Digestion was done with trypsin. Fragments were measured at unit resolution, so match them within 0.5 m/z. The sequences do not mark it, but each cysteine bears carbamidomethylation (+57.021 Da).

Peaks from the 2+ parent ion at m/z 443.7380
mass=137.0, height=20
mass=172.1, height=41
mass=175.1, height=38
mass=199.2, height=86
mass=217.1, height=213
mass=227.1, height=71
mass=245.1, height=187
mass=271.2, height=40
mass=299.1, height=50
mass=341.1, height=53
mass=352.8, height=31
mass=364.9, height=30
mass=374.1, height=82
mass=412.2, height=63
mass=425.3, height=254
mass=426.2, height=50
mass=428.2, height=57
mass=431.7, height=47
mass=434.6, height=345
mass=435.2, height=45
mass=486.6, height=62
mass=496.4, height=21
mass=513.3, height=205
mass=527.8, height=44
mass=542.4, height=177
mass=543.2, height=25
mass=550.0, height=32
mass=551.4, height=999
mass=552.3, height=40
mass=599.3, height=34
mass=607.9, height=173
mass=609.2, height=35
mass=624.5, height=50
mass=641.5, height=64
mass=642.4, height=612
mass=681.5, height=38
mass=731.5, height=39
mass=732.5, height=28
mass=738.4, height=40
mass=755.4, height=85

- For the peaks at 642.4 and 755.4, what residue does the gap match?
  Taking the difference yields 113.0, in agreement with leucine or isoleucine (L/I), residue mass 113.1.

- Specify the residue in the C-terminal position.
  R (arginine).

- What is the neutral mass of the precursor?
  Neutral mass = 2 × (m/z − 1.00728) = 885.461 Da.

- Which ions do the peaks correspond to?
  217.1 [a2+], 227.1 [b2-H2O+], 245.1 [b2+], 299.1 [y2+], 374.1 [b3+], 412.2 [y3+], 434.6 [p-H2O++], 513.3 [y4+], 642.4 [y5+], 738.4 [y6-NH3+], 755.4 [y6+]

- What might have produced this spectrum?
  MLETLNR(+10.01) (prob. 99%)